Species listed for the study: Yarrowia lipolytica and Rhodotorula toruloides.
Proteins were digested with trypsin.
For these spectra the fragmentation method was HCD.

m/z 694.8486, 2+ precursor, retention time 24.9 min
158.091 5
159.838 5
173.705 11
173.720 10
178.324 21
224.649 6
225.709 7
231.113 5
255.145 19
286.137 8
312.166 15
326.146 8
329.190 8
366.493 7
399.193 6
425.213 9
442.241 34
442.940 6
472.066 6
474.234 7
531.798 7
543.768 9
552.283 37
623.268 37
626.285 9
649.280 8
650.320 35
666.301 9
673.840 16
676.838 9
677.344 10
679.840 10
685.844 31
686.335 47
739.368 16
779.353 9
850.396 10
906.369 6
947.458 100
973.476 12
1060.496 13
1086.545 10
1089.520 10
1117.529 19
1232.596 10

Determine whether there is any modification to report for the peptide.
No, nothing to report.

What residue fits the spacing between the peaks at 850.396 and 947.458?
The spacing of 97.062 matches proline (P), whose residue mass is 97.053.

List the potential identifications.
VGERPAEYASGPR - 99%

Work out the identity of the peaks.
y3 (329.190), y6 (650.320), y7 (779.353), y8 (850.396), y9 (947.458), y9^2+ (474.234), y10^2+ (552.283), y11 (1232.596), b3 (286.137), b4 (442.241), b7 (739.368), b9 (973.476), b10 (1060.496), b11 (1117.529), y1-NH3 (158.091), y2-NH3 (255.145), y3-NH3 (312.166), y4-NH3 (399.193), y10-NH3 (1086.545), y10-NH3^2+ (543.768), b4-NH3 (425.213), a11 (1089.520), parent-H2O^2+ (685.844), parent-NH3^2+ (686.335)

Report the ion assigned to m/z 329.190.
m/z 329.190 is assigned as y3, that is, the last 3 residues (GPR), charge 1+.

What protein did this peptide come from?
BY PROTMAP: gi|472588504|gb|EMS25976.1| CCR4-NOT transcriptional complex subunit CAF120 [Rhodosporidium toruloides NP11] gi|647396296|emb|CDR38336.1| RHTO0S03e08394g1_1 [Rhodosporidium toruloides] (FGENESH: predicted gene_1.521, A0A0K3C835, Rhodotorula toruloides), residues 716 to 728.

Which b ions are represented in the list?
b3, b4, b7, b9, b10 and b11.

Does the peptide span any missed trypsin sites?
There are none.